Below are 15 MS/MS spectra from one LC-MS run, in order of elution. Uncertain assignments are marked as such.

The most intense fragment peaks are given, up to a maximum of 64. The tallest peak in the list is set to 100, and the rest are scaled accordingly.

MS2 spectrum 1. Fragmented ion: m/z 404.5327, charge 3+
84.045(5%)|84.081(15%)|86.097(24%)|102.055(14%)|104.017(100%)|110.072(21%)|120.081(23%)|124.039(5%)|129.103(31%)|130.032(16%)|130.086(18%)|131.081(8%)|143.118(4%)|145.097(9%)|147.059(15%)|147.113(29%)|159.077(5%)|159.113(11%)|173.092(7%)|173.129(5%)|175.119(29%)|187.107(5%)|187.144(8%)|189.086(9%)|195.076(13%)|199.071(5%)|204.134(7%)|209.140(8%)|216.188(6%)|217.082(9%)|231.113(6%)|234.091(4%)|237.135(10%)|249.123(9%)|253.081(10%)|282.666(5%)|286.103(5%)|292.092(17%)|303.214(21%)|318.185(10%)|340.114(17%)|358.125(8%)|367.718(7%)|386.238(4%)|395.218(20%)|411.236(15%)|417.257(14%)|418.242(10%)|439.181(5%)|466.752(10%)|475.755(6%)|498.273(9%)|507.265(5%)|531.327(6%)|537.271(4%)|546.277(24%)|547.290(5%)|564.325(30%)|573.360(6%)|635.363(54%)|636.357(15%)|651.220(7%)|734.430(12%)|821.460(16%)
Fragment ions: 175.119 is y1, 303.214 is y2, 417.257 is y3, 564.325 is y4, 282.666 is y4 2+, 635.363 is y5, 318.185 is y5 2+, 734.430 is y6, 367.718 is y6 2+, 821.460 is y7, 411.236 is y7 2+, 475.755 is y8 2+, 466.752 is y8-H2O 2+, 147.059 is a1, 234.091 is a2, 84.045 is Imm-E-H2O, 84.081 is Imm-K-NH3, 102.055 is Imm-E, 120.081 is Imm-F
Shortlist:
#1 C[Propionamide]SESVAFNKR, likely

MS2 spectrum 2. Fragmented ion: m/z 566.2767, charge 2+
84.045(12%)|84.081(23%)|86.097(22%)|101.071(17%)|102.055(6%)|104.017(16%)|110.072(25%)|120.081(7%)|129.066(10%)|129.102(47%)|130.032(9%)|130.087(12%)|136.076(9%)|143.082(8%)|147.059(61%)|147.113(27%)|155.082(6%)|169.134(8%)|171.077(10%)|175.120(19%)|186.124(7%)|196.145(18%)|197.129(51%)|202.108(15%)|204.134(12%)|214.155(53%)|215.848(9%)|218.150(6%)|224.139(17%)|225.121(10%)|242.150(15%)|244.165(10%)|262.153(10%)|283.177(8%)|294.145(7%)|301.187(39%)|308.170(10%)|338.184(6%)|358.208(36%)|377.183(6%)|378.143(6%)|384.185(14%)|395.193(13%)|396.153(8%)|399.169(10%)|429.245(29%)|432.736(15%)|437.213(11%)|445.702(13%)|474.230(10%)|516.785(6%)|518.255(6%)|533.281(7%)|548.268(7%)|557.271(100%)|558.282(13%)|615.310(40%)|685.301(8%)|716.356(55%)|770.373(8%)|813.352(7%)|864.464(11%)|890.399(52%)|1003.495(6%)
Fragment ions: 147.113 is y1, 204.134 is y2, 301.187 is y3, 358.208 is y4, 429.245 is y5, 558.282 is y6, 615.310 is y7, 716.356 is y8, 890.399 is y9, 445.702 is y9 2+, 1003.495 is y10, 242.150 is b2, 129.102 is y1-H2O, 130.087 is y1-NH3, 186.124 is y2-H2O, 283.177 is y3-H2O, 224.139 is b2-H2O, 225.121 is b2-NH3, 399.169 is b3-NH3, 685.301 is b6-H2O, 813.352 is b8-H2O, 101.071 is a1, 214.155 is a2, 557.271 is precursor-H2O 2+, 129.066 is int AG, 155.082 is int GP, 84.045 is Imm-E-H2O, 84.081 is Imm-K-NH3, 86.097 is Imm-L/I, 102.055 is Imm-E
Shortlist:
#1 QLC[Propionamide]TGEAGPGK, very likely
Formula: C46H78N14O17S
Calculated monoisotopic mass: 1130.5390 Da
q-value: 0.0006
Protein match: Peptidyl-prolyl cis-trans isomerase (Esi_0079_0074, D7G6P5)

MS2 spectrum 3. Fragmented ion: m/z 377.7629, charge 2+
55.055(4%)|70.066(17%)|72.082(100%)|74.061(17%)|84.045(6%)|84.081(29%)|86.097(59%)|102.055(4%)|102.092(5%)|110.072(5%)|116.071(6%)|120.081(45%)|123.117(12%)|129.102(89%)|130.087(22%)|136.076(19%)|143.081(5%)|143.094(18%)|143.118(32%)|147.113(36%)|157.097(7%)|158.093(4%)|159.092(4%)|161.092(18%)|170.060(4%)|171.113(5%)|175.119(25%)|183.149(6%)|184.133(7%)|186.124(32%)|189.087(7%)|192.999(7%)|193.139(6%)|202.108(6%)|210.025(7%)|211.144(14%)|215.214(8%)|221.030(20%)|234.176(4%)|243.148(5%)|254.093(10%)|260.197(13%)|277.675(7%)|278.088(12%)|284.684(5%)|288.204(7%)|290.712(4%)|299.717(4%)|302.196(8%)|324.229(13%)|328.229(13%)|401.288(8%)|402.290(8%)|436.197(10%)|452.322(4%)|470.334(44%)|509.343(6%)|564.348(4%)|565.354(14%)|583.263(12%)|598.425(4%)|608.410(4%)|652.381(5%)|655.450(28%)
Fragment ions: 147.113 is y1, 260.197 is y2, 470.334 is y4, 598.425 is y5, 299.717 is y5 2+, 655.450 is y6, 328.229 is y6 2+, 157.097 is b2, 608.410 is b6, 130.087 is y1-NH3, 452.322 is y4-H2O, 129.102 is a2, 183.149 is int PL-CO, 186.124 is int GK, 211.144 is int PL, 324.229 is int PLL, 70.066 is Imm-P, 72.082 is Imm-V, 84.081 is Imm-K-NH3, 86.097 is Imm-L/I
Shortlist:
#1 VGKPLLK, very likely
Formula: C36H67N9O8
Calculated monoisotopic mass: 753.5113 Da
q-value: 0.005
Protein match: EF2, translation elongation factor 2 (EF2, D7FZQ6)

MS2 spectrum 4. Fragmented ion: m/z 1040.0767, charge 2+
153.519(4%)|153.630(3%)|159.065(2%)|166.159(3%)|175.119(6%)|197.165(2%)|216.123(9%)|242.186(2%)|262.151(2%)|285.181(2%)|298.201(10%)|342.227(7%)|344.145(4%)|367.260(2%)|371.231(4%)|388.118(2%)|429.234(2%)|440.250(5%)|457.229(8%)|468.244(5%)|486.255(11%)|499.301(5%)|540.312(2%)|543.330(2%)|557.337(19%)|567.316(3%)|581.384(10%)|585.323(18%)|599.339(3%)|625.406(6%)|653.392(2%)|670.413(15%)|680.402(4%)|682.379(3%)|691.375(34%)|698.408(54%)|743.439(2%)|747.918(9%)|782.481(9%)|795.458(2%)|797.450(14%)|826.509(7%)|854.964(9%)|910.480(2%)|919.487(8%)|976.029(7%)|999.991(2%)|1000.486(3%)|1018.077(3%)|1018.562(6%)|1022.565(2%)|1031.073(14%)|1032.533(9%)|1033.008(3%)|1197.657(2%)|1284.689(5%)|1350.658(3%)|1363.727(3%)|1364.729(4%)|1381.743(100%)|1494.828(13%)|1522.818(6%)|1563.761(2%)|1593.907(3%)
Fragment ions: none
Shortlist: not identified

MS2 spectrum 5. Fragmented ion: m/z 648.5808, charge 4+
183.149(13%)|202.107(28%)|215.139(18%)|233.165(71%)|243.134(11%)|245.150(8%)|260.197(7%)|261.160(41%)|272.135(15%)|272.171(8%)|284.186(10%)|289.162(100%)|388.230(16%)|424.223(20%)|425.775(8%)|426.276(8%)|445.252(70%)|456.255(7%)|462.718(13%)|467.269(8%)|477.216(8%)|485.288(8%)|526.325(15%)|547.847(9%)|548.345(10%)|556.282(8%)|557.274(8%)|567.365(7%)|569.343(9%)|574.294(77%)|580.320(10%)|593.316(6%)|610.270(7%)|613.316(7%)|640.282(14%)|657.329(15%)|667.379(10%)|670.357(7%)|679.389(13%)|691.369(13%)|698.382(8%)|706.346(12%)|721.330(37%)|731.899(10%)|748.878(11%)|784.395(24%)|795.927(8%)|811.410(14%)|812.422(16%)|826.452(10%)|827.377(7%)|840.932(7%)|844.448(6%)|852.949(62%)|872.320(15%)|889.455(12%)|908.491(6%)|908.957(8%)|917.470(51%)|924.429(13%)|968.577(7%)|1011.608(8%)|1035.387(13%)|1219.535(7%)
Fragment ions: 827.377 is y7, 924.429 is y8, 462.718 is y8 2+, 272.135 is b2, 456.255 is b4, 569.343 is b5, 698.382 is b6, 812.422 is b7, 731.899 is b13-H2O 2+
Shortlist:
#1 RDALLENVVIKDNGEPDYTDVSK selected as M+1, likely

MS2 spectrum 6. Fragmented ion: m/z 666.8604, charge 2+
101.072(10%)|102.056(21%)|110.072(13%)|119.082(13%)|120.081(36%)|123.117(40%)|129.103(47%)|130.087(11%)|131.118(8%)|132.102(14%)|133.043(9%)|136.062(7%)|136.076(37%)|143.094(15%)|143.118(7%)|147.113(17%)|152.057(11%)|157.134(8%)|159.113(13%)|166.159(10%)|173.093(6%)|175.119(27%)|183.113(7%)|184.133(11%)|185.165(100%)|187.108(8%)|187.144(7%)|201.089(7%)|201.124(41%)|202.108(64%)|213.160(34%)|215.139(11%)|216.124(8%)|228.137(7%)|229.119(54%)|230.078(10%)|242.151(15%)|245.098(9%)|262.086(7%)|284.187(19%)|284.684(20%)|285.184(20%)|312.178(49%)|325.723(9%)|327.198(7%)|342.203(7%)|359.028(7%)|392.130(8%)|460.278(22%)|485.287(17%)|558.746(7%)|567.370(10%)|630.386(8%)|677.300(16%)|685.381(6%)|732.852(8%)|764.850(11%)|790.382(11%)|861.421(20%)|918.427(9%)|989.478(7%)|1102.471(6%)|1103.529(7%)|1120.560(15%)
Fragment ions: 132.102 is y1, 460.278 is y4, 630.386 is y6, 1120.560 is y10, 213.160 is b2, 327.198 is b3, 989.478 is y9-NH3, 1103.529 is y10-NH3, 185.165 is a2, 102.056 is Imm-E, 120.081 is Imm-F
Shortlist:
#1 VINDNFGIKEAL, toss-up

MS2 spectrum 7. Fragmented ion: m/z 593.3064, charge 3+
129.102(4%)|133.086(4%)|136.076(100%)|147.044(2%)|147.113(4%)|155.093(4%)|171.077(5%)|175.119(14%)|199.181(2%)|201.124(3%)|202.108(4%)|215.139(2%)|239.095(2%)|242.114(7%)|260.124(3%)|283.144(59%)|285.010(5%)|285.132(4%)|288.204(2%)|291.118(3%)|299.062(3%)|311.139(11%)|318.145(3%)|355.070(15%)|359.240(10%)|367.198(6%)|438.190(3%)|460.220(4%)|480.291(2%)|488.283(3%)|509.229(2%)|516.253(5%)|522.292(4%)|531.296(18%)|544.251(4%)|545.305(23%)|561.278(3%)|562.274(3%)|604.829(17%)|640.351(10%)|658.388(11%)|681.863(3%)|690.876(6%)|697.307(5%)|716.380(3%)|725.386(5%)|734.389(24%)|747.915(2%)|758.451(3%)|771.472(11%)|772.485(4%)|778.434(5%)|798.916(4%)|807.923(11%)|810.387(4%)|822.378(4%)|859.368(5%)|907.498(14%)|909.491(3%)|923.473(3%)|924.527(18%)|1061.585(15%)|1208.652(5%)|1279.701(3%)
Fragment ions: 175.119 is y1, 288.204 is y2, 359.240 is y3, 488.283 is y4, 545.305 is y5, 658.388 is y6, 771.472 is y7, 924.527 is y8, 1061.585 is y9, 531.296 is y9 2+, 1208.652 is y10, 604.829 is y10 2+, 1279.701 is y11, 640.351 is y11 2+, 690.876 is y12 2+, 734.389 is y13 2+, 807.923 is y14 2+, 311.139 is b2, 907.498 is y8-NH3, 522.292 is y9-H2O 2+, 681.863 is y12-H2O 2+, 725.386 is y13-H2O 2+, 798.916 is y14-H2O 2+, 283.144 is a2, 242.114 is int STA-H2O, 260.124 is int STA, 291.118 is int HH[Oxidation], 438.190 is int FHH[Oxidation], 509.229 is int AFHH[Oxidation], 136.076 is Imm-Y
Shortlist:
#1 YFSTAFHH[Oxidation]ILGEAIR, very likely
Formula: C83H120N22O22
Calculated monoisotopic mass: 1776.8948 Da
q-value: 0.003
Protein match: Uncharacterized protein (Esi_0103_0021, D8LCE7)

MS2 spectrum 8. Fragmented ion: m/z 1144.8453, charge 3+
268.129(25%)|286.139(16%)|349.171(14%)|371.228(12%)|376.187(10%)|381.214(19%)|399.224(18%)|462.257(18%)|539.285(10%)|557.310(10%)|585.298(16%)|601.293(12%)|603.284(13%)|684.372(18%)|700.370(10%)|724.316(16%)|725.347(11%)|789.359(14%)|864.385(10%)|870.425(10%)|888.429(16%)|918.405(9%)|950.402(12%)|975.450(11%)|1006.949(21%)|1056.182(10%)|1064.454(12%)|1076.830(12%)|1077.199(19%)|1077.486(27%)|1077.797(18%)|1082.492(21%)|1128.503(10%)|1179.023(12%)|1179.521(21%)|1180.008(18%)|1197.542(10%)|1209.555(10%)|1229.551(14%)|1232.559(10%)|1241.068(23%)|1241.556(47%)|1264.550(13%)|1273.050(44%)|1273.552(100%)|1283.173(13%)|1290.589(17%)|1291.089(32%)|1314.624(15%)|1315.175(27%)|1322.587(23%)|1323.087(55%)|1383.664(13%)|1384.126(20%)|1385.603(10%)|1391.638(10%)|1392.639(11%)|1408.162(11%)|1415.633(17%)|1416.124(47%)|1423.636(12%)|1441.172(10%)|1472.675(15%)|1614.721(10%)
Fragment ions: 349.171 is y3, 462.257 is y4, 1082.492 is y9, 864.385 is y15 2+, 950.402 is y17 2+, 1006.949 is y18 2+, 1064.454 is y19 2+, 1128.503 is y20 2+, 1179.023 is y21 2+, 1229.551 is y22 2+, 1273.050 is y23 2+, 1322.587 is y24 2+, 1415.633 is y25 2+, 1614.721 is y29 2+, 1076.830 is y29 3+, 603.284 is b6, 789.359 is b7, 888.429 is b8, 975.450 is b9, 1264.550 is y23-NH3 2+, 539.285 is b6-CH4SO, 870.425 is b8-H2O, 268.129 is int PTS-H2O, 286.139 is int PTS, 399.224 is int PTSL, 684.372 is int PTSLWV, 1179.521 is y21 2+ isotope, 1273.552 is y23 2+ isotope, 1323.087 is y24 2+ isotope, 1416.124 is y25 2+ isotope
Shortlist:
#1 GM[Oxidation]PTSLWVSTTQDLGDDMTANLRADM[Dioxidation]DIDSK, long shot
#2 GM[Oxidation]PTSLWVSTTQDLGDDM[Dioxidation]TANLRADMDIDSK, long shot
Too few site-determining ions to place the modification firmly.

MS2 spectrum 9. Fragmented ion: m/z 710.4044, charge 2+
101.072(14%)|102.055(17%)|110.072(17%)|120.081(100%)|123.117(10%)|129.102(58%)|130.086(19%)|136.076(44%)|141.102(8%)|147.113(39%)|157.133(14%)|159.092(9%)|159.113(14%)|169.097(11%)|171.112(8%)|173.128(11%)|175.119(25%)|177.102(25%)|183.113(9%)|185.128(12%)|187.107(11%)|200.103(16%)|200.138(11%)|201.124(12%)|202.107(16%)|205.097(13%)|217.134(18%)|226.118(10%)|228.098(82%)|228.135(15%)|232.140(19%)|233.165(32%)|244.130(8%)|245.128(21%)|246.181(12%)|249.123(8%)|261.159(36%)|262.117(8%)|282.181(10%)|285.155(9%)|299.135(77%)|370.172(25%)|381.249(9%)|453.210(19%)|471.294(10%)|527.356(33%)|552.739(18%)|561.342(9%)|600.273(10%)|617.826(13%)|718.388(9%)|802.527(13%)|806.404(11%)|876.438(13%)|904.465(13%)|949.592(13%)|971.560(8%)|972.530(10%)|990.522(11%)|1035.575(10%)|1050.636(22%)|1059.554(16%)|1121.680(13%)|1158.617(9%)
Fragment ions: 147.113 is y1, 246.181 is y2, 527.356 is y5, 802.527 is y7, 949.592 is y8, 1050.636 is y9, 1121.680 is y10, 561.342 is y10 2+, 228.098 is b3, 299.135 is b4, 370.172 is b5, 990.522 is b10, 129.102 is y1-H2O, 130.086 is y1-NH3, 453.210 is b6-H2O, 600.273 is b7-H2O, 876.438 is b9-NH3, 200.103 is a3, 141.102 is int PA-CO, 157.133 is int AL-CO, 169.097 is int PA, 185.128 is int AL, 226.118 is int AAT-H2O, 244.130 is int AAT, 249.123 is int TF, 282.181 is int PAL, 285.155 is int AAAA, 381.249 is int PALV, 120.081 is Imm-F
Shortlist:
#1 [Formyl]-GAAAATFFKPALVK, very likely
Formula: C68H106N16O17
Calculated monoisotopic mass: 1418.7922 Da
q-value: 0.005
Protein match: Uncharacterized protein (Esi_0283_0013, D8LK88)

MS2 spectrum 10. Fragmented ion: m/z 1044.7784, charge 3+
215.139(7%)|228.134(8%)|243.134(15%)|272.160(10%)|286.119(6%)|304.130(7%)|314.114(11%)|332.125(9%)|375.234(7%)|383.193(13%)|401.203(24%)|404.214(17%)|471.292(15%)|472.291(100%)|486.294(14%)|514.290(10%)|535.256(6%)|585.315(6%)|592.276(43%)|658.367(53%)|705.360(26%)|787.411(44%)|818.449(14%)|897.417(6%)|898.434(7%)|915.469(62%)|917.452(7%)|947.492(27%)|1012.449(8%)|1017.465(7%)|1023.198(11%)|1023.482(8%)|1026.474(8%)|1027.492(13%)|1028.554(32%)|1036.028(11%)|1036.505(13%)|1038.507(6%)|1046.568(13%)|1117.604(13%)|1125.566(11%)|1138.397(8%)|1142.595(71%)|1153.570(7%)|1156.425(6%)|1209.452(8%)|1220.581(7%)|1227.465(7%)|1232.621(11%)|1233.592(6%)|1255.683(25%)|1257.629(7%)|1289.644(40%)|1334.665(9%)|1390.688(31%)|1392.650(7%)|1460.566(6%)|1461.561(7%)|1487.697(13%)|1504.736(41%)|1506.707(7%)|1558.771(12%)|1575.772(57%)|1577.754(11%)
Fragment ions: 375.234 is y3, 472.291 is y4, 658.367 is y5, 787.411 is y6, 915.469 is y7, 1028.554 is y8, 1142.595 is y9, 1255.683 is y10, 1156.425 is b9, 1227.465 is b10, 228.134 is y4-NH3 2+, 898.434 is y7-NH3, 1125.566 is y9-NH3, 1209.452 is b10-H2O
Shortlist:
#1 EW[Dioxidation]GDDMKFDASDEDGM[Oxidation]INLQEWPTVR, long shot
#2 EWGDDM[Dioxidation]KFDASDEDGM[Oxidation]INLQEWPTVR, long shot
Too few site-determining ions to place the modification firmly.

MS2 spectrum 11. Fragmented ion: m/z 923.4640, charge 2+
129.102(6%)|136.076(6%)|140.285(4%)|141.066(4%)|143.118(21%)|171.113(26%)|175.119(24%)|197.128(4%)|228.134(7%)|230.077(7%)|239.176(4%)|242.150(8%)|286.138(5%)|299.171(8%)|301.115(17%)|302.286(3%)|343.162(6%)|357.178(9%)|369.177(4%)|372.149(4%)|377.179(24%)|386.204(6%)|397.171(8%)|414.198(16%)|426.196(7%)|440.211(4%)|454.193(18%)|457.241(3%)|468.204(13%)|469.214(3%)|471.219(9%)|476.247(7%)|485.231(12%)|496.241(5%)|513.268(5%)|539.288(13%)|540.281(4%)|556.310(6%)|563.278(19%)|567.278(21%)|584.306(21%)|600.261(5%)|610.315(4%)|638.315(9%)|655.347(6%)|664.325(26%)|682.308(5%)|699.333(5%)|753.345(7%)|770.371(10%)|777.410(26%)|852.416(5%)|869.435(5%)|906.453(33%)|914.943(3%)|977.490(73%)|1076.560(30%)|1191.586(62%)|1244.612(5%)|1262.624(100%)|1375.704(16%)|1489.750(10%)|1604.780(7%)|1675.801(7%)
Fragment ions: 175.119 is y1, 377.179 is y3, 476.247 is y4, 563.278 is y5, 664.325 is y6, 777.410 is y7, 906.453 is y8, 977.490 is y9, 1076.560 is y10, 1191.586 is y11, 1262.624 is y12, 1375.704 is y13, 1489.750 is y14, 1604.780 is y15, 1675.801 is y16, 171.113 is b2, 242.150 is b3, 357.178 is b4, 471.219 is b5, 584.306 is b6, 655.347 is b7, 770.371 is b8, 869.435 is b9, 1244.612 is y12-H2O, 454.193 is b5-NH3, 567.278 is b6-NH3, 638.315 is b7-NH3, 753.345 is b8-NH3, 852.416 is b9-NH3, 143.118 is a2, 556.310 is a6, 914.943 is precursor-NH3 2+, 228.134 is int NL, 230.077 is int DN, 286.138 is int VAD, 299.171 is int NLA, 301.115 is int ADN, 343.162 is int DNL, 414.198 is int ADNL
Shortlist:
#1 AVADNLADVAELTSVSDR, near certain
Formula: C76H128N22O31
Calculated monoisotopic mass: 1844.9116 Da
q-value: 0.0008
Protein match: ferredoxin--NADP(+) reductase (Esi_0112_0005, D8LCX8)

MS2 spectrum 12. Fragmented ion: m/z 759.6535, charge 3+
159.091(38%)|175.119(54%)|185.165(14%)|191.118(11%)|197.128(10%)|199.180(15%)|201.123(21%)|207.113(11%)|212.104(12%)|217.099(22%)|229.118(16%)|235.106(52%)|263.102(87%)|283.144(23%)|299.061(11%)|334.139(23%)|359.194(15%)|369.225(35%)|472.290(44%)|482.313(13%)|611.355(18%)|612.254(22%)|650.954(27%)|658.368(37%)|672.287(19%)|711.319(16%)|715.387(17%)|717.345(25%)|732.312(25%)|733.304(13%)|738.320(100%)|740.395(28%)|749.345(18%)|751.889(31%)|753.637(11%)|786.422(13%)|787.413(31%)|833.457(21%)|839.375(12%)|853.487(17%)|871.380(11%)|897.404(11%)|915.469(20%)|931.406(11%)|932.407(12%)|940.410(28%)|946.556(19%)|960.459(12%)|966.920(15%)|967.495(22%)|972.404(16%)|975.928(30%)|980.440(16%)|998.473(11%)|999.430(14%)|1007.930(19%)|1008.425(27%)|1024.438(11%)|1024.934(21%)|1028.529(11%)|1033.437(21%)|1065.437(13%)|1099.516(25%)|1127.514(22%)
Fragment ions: 175.119 is y1, 472.290 is y4, 658.368 is y5, 787.413 is y6, 915.469 is y7, 871.380 is y14 2+, 972.404 is y16 2+, 1007.930 is y17 2+, 672.287 is y17 3+, 1065.437 is y18 2+, 263.102 is b2, 334.139 is b3, 940.410 is y16-CH4SO 2+, 975.928 is y17-CH4SO 2+, 1033.437 is y18-CH4SO 2+, 235.106 is a2, 738.320 is precursor-CH4SO 3+, 159.091 is Imm-W, 1008.425 is y17 2+ isotope
Shortlist:
#1 FDASDEDGM[Oxidation]INLQEWPTVR with a calcium ion in place of two protons (+37.947 Da) (unlocalised), very likely
Protein match: Alkaline phosphatase (Esi_0016_0048, D7FLI4)

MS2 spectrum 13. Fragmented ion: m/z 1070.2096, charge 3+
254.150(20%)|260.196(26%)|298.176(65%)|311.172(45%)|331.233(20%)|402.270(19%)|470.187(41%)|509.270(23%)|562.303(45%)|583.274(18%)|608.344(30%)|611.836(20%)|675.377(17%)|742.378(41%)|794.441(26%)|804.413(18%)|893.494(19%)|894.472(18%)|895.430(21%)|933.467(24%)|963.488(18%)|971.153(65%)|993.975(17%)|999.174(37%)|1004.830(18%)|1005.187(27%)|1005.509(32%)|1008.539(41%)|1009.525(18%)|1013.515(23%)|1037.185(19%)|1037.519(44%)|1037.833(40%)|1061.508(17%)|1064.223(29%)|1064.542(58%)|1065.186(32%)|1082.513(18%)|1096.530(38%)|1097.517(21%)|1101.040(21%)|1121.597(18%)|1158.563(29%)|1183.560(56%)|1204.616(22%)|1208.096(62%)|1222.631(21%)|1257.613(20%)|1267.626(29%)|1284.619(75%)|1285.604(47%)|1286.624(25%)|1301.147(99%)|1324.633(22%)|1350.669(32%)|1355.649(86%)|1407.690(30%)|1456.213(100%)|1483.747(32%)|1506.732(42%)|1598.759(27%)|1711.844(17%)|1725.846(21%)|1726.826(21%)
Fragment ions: 260.196 is y2, 331.233 is y3, 402.270 is y4, 562.303 is y5, 675.377 is y6, 804.413 is y7, 933.467 is y8, 1096.530 is y9, 1183.560 is y10, 1284.619 is y11, 1355.649 is y12, 1483.747 is y13, 742.378 is y13 2+, 1598.759 is y14, 1711.844 is y15, 993.975 is y17 2+, 1101.040 is y19 2+, 1158.563 is y20 2+, 1208.096 is y21 2+, 1257.613 is y22 2+, 1301.147 is y23 2+, 1350.669 is y24 2+, 1407.690 is y25 2+, 1456.213 is y26 2+, 971.153 is y26 3+, 1506.732 is y27 2+, 1004.830 is y27 3+, 1037.185 is y28 3+, 298.176 is b3, 509.270 is b5, 608.344 is b6, 794.441 is b8, 893.494 is b9, 1008.539 is b10, 1725.846 is b16, 1013.515 is b19 2+, 1267.626 is b23 2+, 583.274 is y10-H2O 2+, 1064.223 is precursor-H2O 3+, 1064.542 is precursor-NH3 3+, 311.172 is int PNV, 1037.519 is y28 3+ isotope
Shortlist:
#1 VPTPNVSVVDLTC[Propionamide]TLDKATSYEEIC[Carbamidomethyl]AAIK, likely

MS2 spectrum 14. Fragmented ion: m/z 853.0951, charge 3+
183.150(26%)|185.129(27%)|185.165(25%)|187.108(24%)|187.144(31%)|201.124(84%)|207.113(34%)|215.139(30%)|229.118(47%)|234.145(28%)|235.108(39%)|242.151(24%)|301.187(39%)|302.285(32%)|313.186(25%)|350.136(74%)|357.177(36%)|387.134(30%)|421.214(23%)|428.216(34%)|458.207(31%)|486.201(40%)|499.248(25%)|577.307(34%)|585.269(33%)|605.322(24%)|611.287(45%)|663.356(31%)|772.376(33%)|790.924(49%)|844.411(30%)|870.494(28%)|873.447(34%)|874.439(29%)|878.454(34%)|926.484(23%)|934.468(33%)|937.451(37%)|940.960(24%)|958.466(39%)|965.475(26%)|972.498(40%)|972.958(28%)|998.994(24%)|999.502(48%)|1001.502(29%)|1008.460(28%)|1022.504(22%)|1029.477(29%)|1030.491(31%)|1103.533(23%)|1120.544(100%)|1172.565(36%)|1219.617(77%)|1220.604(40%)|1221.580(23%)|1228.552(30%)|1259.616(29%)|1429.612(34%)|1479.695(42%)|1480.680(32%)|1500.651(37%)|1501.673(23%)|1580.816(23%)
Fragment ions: 1228.552 is y11, 1429.612 is y13, 1500.651 is y14, 937.451 is y17 2+, 972.958 is y18 2+, 229.118 is b2, 357.177 is b3, 428.216 is b4, 499.248 is b5, 940.960 is y18-CH4SO 2+, 201.124 is a2
Shortlist:
#1 DLQAALAM[Oxidation]LLANSSDEAEANHSLR selected as M+1, very likely
Formula: C105H174N32O40S
Calculated monoisotopic mass: 2555.2286 Da
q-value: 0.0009
Protein match: Myosin 29 (Esi_0079_0061, D7G6N9)

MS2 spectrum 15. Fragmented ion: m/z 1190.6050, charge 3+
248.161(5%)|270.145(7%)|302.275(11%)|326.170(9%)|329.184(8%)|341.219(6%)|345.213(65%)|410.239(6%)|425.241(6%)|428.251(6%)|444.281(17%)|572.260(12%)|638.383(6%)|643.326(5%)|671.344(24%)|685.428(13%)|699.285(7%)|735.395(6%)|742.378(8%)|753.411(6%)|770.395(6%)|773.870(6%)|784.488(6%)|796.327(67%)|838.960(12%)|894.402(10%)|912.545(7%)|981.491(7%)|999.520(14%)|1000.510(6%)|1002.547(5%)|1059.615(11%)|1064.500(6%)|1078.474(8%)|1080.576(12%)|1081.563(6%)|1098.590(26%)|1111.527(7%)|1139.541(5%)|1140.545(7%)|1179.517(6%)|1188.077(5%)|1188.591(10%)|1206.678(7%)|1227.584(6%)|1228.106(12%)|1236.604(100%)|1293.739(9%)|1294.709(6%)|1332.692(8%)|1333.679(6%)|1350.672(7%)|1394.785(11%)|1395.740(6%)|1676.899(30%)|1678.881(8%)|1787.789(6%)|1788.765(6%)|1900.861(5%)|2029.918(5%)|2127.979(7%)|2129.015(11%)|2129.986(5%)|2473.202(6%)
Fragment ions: none
Shortlist: no confident match

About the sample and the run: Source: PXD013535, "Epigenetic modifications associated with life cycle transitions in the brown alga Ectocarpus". Origin (species): Ectocarpus siliculosus. The sample: strain: Ec32; material: histones from isolated nuclei; extract: acid-extracted histones, SDS-PAGE gel band, protease digest. The enzyme used for digestion was trypsin. Acquisition details: instrument Q Exactive HF-X, fragmentation HCD.